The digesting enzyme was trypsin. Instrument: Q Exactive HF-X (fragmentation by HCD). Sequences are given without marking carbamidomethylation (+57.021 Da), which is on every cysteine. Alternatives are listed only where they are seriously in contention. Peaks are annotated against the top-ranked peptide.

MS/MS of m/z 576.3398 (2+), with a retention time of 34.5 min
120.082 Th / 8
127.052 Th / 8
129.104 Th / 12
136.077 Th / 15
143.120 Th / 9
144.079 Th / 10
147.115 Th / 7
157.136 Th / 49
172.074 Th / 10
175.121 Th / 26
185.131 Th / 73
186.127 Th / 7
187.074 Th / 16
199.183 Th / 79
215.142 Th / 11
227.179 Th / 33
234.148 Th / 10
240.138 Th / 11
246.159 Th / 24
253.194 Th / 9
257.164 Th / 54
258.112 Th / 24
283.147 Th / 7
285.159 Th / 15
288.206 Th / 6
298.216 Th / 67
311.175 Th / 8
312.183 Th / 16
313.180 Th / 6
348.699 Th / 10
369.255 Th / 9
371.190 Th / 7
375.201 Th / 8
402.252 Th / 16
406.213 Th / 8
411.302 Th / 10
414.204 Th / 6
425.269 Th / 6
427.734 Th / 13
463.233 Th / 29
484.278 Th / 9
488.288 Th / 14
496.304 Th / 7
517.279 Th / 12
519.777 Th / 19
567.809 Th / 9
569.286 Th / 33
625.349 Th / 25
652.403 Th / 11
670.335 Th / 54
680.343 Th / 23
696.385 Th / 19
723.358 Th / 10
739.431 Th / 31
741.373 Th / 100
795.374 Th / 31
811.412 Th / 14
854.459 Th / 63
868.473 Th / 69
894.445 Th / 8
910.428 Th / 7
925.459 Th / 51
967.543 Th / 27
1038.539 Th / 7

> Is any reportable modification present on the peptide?
No, there is none to report.

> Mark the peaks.
a(2): 157.14
y(1): 175.12
b(2): 185.13
internal II-28: 199.18
internal II: 227.18
internal GAE: 258.11
b(3): 298.22
y(2): 312.18
y(7)^2: 371.19
b(4): 411.30
y(8)^2: 427.73
y(9)^2: 484.28
y(5): 569.29
y(6): 670.34
y(7)-18: 723.36
y(7): 741.37
y(8): 854.46
y(9): 967.54

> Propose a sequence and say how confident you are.
AIIIATGAEHR, 99%

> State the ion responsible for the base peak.
mz=741.373; ion=y(7); description=the last 7 residues (ATGAEHR), charge 1+

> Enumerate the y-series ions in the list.
y1, y2, y5, y6, y7, y8 and y9.